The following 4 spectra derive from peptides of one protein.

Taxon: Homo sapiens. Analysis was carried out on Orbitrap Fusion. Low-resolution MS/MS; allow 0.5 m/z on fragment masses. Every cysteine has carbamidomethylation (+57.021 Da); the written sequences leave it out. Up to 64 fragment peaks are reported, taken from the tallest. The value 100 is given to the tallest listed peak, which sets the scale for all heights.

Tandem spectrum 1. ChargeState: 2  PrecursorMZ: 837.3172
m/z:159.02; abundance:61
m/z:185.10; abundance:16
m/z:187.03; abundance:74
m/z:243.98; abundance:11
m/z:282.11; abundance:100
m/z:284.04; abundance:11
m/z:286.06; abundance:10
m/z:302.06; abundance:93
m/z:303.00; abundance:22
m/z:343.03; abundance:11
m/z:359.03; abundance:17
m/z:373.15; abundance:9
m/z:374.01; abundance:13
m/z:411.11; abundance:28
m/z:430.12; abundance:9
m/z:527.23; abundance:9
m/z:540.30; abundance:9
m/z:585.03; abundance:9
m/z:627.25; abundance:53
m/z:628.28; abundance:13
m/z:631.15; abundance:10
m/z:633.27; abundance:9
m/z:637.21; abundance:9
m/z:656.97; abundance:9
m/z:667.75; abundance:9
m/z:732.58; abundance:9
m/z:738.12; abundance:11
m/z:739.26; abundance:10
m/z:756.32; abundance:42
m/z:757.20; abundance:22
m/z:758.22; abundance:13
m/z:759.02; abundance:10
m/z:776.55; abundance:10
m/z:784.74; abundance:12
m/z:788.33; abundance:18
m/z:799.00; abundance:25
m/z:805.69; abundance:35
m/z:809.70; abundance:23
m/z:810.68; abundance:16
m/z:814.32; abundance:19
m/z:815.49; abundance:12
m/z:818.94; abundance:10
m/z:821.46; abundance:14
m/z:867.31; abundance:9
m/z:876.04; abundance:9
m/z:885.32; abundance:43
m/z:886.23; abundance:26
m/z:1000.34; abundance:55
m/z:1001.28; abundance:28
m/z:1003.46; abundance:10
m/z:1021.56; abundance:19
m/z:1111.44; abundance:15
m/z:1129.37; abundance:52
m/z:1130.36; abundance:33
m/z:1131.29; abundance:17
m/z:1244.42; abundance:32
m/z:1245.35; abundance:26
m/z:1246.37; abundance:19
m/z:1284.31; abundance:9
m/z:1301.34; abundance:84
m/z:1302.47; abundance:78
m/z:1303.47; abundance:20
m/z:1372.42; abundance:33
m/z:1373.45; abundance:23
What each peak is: [(185.10, "y1"), (282.11, "y2"), (411.11, "y3"), (540.30, "y4"), (627.25, "y5"), (756.32, "y6"), (885.32, "y7"), (1000.34, "y8"), (1129.37, "y9"), (1244.42, "y10"), (1301.34, "y11"), (1372.42, "y12"), (187.03, "b2"), (302.06, "b3"), (373.15, "b4"), (430.12, "b5"), (867.31, "y7-H2O"), (284.04, "b3-H2O"), (159.02, "a2"), (628.28, "y5 iso1"), (757.20, "y6 iso1"), (886.23, "y7 iso1"), (1001.28, "y8 iso1"), (1130.36, "y9 iso1"), (1302.47, "y11 iso1"), (1373.45, "y12 iso1")]
Proposed peptides:
1) DADAGDEDEESEEPR[Label:13C(6)15N(4)] | near certain

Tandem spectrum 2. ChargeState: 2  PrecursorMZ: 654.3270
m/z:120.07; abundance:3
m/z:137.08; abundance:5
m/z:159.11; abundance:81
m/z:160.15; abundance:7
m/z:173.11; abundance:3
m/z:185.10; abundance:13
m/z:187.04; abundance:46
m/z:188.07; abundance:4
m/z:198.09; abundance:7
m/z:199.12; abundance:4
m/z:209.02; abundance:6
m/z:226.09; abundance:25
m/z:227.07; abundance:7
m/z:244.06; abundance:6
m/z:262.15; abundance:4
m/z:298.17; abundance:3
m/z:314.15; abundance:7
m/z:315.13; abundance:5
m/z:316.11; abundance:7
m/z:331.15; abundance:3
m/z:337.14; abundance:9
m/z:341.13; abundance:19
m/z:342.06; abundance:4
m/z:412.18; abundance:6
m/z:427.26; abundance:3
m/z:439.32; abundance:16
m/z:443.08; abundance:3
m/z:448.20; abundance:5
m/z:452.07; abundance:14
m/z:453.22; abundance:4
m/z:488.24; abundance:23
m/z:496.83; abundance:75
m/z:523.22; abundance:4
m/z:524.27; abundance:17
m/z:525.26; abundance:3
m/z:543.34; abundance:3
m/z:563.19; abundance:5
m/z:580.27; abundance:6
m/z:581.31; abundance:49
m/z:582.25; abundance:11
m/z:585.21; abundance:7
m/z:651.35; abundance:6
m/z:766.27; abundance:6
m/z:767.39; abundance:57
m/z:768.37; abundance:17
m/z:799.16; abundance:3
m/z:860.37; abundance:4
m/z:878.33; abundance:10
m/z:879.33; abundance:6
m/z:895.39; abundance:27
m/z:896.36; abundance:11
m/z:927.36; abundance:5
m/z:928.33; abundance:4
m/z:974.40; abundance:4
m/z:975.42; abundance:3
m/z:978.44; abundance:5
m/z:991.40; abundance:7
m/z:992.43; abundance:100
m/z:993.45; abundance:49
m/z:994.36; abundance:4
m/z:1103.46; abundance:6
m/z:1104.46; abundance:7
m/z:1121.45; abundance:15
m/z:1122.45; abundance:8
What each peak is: [(185.10, "y1"), (314.15, "y2"), (427.26, "y3"), (524.27, "y4"), (581.31, "y5"), (767.39, "y7"), (895.39, "y8"), (448.20, "y8(2+)"), (992.43, "y9"), (496.83, "y9(2+)"), (1121.45, "y10"), (187.04, "b2"), (316.11, "b3"), (878.33, "y8-NH3"), (439.32, "y8-H2O(2+)"), (974.40, "y9-H2O"), (1103.46, "y10-H2O"), (1104.46, "y10-NH3"), (298.17, "b3-H2O"), (523.22, "b5-H2O"), (766.27, "b8-H2O"), (159.11, "a2"), (488.24, "y9-H2O(2+) or y9-NH3(2+)"), (525.26, "y4 iso1"), (582.25, "y5 iso1"), (768.37, "y7 iso1"), (879.33, "y8-NH3 iso1"), (896.36, "y8 iso1"), (993.45, "y9 iso1"), (1122.45, "y10 iso1")]
Proposed peptides:
1) SVEPQDAGPLER[Label:13C(6)15N(4)] | near certain

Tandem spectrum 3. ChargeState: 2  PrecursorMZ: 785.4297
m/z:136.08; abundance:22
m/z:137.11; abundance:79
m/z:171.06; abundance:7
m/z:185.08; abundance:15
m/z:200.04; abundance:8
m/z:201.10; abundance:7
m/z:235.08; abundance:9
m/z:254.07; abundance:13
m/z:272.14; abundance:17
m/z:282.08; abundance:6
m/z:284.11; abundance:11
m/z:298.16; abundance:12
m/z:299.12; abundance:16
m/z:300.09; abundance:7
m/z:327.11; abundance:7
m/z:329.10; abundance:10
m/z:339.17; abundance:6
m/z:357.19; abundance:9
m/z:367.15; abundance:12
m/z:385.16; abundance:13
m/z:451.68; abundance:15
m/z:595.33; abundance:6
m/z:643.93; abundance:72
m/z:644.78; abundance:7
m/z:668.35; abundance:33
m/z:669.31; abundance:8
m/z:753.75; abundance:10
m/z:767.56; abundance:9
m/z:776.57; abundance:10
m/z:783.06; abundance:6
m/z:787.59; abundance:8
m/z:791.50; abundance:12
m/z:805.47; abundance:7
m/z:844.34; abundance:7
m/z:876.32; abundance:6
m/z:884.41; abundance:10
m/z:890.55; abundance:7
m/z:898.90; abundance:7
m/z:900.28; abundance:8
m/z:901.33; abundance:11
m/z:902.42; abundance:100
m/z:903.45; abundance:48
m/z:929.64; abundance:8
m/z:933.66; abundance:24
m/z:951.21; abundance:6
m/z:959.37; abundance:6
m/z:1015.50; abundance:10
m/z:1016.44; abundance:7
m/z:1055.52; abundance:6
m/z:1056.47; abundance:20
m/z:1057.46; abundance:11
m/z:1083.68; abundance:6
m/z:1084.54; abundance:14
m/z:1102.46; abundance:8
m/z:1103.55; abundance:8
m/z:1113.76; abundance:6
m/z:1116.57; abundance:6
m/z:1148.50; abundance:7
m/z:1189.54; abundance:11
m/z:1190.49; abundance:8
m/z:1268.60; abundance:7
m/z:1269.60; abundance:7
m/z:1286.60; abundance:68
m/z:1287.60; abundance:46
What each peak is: [(185.08, "y1"), (272.14, "y2"), (329.10, "y3"), (805.47, "y7"), (902.42, "y8"), (1015.50, "y9"), (1102.46, "y10"), (1189.54, "y11"), (595.33, "y11(2+)"), (1286.60, "y12"), (643.93, "y12(2+)"), (284.11, "b2"), (254.07, "y2-H2O"), (1268.60, "y12-H2O"), (451.68, "y8(2+) or b8(2+)"), (668.35, "y6 or b6"), (884.41, "b8-H2O or y8-H2O"), (1084.54, "y10-H2O or a10"), (776.57, "parent-H2O(2+)"), (903.45, "y8 iso1"), (1016.44, "y9 iso1"), (1190.49, "y11 iso1"), (1287.60, "y12 iso1")]
Proposed peptides:
1) FK[Label:13C(6)15N(2)]PSSLPHPLEGSR[Label:13C(6)15N(4)] | near certain

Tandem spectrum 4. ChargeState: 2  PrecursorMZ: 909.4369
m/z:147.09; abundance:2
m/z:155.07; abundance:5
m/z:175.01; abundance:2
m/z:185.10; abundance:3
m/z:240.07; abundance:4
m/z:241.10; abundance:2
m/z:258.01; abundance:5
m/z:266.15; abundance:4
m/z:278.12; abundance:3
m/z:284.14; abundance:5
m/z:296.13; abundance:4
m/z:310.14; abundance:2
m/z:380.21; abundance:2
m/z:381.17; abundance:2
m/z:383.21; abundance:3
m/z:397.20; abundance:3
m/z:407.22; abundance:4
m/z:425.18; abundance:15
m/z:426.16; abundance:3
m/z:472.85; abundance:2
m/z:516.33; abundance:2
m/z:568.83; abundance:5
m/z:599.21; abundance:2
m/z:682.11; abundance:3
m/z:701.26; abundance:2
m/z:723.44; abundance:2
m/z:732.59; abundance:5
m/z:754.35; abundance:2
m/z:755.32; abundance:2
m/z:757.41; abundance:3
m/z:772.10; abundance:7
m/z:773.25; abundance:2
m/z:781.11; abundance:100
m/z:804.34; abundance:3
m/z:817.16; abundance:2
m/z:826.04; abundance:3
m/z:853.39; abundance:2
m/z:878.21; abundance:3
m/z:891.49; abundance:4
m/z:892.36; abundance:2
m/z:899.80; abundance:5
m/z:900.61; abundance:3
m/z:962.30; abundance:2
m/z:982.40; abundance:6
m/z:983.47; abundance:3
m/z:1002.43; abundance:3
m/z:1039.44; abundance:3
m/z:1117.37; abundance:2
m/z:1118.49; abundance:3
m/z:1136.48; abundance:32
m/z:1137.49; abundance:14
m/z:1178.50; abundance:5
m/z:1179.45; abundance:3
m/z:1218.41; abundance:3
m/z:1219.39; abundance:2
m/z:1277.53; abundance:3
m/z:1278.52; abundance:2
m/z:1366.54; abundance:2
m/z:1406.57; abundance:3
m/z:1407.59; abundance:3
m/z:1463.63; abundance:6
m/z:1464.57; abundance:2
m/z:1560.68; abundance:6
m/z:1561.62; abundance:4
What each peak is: [(155.07, "y1"), (284.14, "y2"), (383.21, "y3"), (599.21, "y5"), (757.41, "y7"), (982.40, "y9"), (1039.44, "y10"), (1136.48, "y11"), (568.83, "y11(2+)"), (1366.54, "y13"), (1463.63, "y14"), (1560.68, "y15"), (781.11, "y15(2+)"), (258.01, "b2"), (682.11, "b6"), (266.15, "y2-H2O"), (1118.49, "y11-H2O"), (240.07, "b2-H2O"), (1407.59, "a14"), (983.47, "y9 iso1"), (1137.49, "y11 iso1"), (1464.57, "y14 iso1"), (1561.62, "y15 iso1")]
Proposed peptides:
1) EQPPTEPGPQSASEVEK[Label:13C(6)15N(2)] | near certain

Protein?
Opioid growth factor receptor (OGFR, Q9NZT2).

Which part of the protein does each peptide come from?
DADAGDEDEESEEPR (35-49), FKPSSLPHPLEGSR (295-308), SVEPQDAGPLER (349-360), EQPPTEPGPQSASEVEK (393-409).

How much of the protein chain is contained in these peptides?
Residue count: 58 covered of 677 total (9%).